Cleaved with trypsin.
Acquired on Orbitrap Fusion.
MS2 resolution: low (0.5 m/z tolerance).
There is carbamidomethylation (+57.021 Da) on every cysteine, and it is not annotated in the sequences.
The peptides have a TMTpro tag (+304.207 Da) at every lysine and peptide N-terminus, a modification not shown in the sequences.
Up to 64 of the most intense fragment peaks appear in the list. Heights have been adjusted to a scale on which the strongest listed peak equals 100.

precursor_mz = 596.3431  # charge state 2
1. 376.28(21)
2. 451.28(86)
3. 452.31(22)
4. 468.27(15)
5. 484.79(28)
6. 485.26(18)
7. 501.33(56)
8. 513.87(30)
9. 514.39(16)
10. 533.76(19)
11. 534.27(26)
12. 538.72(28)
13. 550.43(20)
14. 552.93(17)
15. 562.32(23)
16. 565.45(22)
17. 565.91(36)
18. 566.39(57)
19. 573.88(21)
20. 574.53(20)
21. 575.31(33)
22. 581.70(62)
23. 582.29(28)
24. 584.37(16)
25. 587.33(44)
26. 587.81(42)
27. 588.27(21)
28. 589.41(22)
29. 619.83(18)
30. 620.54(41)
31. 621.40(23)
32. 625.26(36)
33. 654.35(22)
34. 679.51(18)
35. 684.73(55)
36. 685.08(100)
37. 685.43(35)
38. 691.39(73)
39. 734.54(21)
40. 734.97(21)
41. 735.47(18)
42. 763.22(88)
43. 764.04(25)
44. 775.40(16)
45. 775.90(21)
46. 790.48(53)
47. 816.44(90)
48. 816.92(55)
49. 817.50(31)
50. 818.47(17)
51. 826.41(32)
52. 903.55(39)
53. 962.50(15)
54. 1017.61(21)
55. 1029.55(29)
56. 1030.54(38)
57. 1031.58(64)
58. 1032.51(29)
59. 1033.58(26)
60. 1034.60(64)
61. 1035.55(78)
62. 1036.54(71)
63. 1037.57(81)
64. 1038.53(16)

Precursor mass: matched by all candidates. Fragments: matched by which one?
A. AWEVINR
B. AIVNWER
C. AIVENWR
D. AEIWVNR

Answer: A

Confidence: very high
Explained peaks:
ion	m/z
b1	376.28
y4	501.33
a2	534.27
b2	562.32
p-H2O++	587.33
b3	691.39
b4	790.48
y6	816.44
b5	903.55
b6	1017.61